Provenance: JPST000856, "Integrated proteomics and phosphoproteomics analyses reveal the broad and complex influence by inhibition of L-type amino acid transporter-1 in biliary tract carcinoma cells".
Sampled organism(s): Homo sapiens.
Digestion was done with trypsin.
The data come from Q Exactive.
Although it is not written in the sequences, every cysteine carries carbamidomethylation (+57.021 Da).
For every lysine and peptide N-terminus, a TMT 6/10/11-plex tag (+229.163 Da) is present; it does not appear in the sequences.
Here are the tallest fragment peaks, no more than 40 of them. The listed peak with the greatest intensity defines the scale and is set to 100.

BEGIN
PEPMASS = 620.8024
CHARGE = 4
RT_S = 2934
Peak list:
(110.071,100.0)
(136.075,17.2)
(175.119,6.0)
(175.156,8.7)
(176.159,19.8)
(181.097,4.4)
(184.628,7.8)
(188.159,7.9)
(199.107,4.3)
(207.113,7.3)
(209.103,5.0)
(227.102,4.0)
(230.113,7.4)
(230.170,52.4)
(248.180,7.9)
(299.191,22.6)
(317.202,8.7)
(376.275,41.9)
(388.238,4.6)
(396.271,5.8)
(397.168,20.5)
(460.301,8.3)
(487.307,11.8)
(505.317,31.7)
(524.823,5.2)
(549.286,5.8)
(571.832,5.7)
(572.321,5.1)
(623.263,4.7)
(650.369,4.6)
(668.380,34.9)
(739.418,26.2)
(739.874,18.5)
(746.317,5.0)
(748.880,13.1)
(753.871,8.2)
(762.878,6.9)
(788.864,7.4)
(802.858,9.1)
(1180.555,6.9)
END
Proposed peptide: S(ph)PEGEQEDRPGLHAYEK, probability 99%
PTMs: phosphorylation on S1
Elemental formula: C98[13C]8H165N26[15N]2O38P
Cleavages seen: 10 of 16
Protein match: Lymphocyte-specific protein 1 (LSP1, P33241)
Protein positions: 111-127
Neutral mass: 2479.180 Da
Stretches of unproven order: P2-E3, G4-D8, P10-G11
Annotated peaks:
110.071: imm H
230.170: cleaved tag
376.275: y1
668.380: y3
505.317: y2
739.418: y4
397.168: b1
136.075: imm Y
487.307: y2-H2O
802.858: b12++
753.871: b12-H3PO4++
572.321: y8++
746.317: b11++
209.103: HA internal
623.263: b3
650.369: y9++
199.107: PE-CO internal
227.102: PE internal